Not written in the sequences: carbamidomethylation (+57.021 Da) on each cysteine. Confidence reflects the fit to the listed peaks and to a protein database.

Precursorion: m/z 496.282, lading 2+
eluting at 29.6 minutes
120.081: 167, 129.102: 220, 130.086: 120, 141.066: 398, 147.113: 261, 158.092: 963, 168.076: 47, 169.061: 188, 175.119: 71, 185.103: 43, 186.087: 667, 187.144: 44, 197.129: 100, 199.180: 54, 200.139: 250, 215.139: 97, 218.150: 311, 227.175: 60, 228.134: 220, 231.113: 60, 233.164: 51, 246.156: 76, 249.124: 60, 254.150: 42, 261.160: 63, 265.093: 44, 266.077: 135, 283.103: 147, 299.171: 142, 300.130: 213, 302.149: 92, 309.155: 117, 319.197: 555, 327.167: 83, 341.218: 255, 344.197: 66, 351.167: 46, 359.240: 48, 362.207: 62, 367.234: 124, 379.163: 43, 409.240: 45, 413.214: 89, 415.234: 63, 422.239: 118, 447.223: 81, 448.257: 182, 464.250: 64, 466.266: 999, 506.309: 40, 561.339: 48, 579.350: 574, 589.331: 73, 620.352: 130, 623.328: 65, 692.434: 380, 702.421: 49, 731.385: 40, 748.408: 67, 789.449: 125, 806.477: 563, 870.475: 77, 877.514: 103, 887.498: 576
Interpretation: NANLIFTAK (confident)
Molecular formula: C45H74N12O13 | Monoisotopic mass: 990.5498 Da
Assigned peaks:
466.266  y4
158.092  a2
186.087  b2
579.350  y5
806.477  y7
319.197  y3
692.434  y6
218.150  y2
147.113  y1
341.218  internal-NLI
200.139  y2-H2O
129.102  y1-H2O
228.134  internal-NL
300.130  b3
169.061  b2-NH3
448.257  y4-H2O
120.081  immonium F
283.103  b3-NH3
299.171  internal-ANL
789.449  y7-NH3
130.086  y1-NH3
877.514  y8
413.214  b4
344.197  internal-IFT-H2O
261.160  internal-IF
362.207  internal-IFT
249.124  internal-FT
227.175  internal-LI
231.113  internal-FT-H2O
199.180  internal-LI-CO
233.164  internal-IF-CO
561.339  y5-H2O
168.076  b2-H2O

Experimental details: Proteins were subjected to digestion with trypsin. Note that the data were acquired on Q Exactive HF with HCD fragmentation.